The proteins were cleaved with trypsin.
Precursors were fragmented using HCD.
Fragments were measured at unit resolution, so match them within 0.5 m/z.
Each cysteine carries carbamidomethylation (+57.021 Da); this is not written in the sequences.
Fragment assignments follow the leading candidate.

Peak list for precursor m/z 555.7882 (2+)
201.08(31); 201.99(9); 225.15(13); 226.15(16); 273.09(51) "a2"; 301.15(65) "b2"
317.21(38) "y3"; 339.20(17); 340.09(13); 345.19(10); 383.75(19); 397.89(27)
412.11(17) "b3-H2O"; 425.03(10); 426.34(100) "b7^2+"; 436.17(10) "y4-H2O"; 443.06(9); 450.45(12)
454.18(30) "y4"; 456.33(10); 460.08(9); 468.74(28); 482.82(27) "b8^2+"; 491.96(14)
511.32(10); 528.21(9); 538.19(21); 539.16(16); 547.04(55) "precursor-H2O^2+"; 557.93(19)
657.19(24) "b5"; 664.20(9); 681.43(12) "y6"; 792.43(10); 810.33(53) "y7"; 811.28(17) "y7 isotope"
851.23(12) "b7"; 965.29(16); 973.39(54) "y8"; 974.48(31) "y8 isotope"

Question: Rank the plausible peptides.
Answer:
1. HYEQVHGIK (confident, 99%)

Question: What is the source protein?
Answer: Stage V sporulation protein R (spoVR, P37875), residues 138 to 146.

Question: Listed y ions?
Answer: y3, y4, y6, y7 and y8.

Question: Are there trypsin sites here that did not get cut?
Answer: No missed sites.

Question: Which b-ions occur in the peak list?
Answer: b2, b5, b7 and b8.